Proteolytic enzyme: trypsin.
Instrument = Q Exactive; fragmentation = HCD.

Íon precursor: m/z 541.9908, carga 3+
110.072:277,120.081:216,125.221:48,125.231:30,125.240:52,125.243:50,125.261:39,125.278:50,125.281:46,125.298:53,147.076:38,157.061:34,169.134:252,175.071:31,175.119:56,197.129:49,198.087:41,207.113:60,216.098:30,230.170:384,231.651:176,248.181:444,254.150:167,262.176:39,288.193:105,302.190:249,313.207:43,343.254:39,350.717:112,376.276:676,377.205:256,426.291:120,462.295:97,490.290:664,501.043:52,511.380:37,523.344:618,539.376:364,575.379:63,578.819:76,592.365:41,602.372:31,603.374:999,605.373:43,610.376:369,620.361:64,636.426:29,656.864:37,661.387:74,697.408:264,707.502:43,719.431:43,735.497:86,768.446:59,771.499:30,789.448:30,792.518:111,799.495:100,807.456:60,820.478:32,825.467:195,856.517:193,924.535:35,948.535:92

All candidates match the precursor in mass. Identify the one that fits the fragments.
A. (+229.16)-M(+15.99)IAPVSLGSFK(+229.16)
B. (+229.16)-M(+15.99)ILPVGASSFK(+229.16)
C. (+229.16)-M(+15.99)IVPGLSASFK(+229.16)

Choose B, (+229.16)-M(+15.99)ILPVGASSFK(+229.16). Match counts for b and y ions: 6 for A, 13 for B and 8 for C.

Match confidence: confident
Explained peaks: 120.081: immonium F; 147.076: int(SS-CO); 157.061: int(SS-H2O); 169.134: int(PV-CO); 175.071: int(SS); 197.129: int(PV); 198.087: int(GAS-H2O); 216.098: int(GAS); 230.170: cleaved tag; 254.150: int(PVG); 262.176: y_2^2+; 376.276: y_1; 377.205: b_1; 426.291: b_2-CH4SO; 462.295: a_2; 490.290: b_2; 523.344: y_2; 539.376: b_3-CH4SO; 575.379: a_3; 592.365: y_3-H2O; 603.374: b_3; 610.376: y_3; 636.426: b_4-CH4SO; 697.408: y_4; 735.497: b_5-CH4SO; 768.446: y_5; 771.499: a_5; 792.518: b_6-CH4SO; 799.495: b_5; 807.456: y_6-H2O; 825.467: y_6; 856.517: b_6; 924.535: y_7